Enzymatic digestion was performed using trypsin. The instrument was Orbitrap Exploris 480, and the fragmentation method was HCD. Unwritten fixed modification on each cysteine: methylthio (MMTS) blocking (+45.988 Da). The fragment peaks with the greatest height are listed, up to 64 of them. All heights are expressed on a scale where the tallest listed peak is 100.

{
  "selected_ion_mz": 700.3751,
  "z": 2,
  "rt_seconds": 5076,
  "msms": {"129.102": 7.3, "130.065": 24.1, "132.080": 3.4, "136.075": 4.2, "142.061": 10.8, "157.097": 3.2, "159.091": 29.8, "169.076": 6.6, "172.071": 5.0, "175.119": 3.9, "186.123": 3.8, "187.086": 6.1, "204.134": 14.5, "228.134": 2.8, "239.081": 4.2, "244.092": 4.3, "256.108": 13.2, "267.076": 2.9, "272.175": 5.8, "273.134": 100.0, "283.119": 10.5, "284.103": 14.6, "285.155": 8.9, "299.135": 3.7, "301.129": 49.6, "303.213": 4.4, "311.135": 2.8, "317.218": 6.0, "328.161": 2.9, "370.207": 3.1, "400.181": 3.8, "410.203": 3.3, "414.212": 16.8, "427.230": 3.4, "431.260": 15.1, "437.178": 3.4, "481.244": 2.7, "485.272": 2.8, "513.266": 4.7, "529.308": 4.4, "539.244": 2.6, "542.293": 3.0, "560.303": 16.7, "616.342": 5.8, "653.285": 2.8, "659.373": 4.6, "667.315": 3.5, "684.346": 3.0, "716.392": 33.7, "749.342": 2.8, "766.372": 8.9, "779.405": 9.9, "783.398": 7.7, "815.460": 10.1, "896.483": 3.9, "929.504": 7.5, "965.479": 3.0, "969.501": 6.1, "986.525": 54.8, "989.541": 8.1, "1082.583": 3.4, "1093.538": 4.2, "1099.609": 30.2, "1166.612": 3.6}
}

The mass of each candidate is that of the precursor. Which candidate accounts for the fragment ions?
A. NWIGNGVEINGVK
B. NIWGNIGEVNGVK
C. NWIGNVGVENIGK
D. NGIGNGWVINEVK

Which one? C, NWIGNVGVENIGK.

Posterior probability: 90%
Labelled peaks: 129.102 y1-H2O, 157.097 int VG, 159.091 W immonium, 172.071 int GN, 186.123 y2-H2O, 204.134 y2, 228.134 int NI, 244.092 int EN, 273.134 a2, 283.119 b2-H2O, 284.103 b2-NH3, 285.155 int IGN, 301.129 b2, 317.218 y3, 328.161 int GNVG, 370.207 int NVGV, 400.181 int GVEN, 414.212 b3, 431.260 y4, 542.293 y5-H2O, 560.303 y5, 659.373 y6, 667.315 b6-NH3, 684.346 b6, 716.392 y7, 815.460 y8, 929.504 y9, 969.501 y10-NH3, 986.525 y10, 1082.583 y11-NH3, 1099.609 y11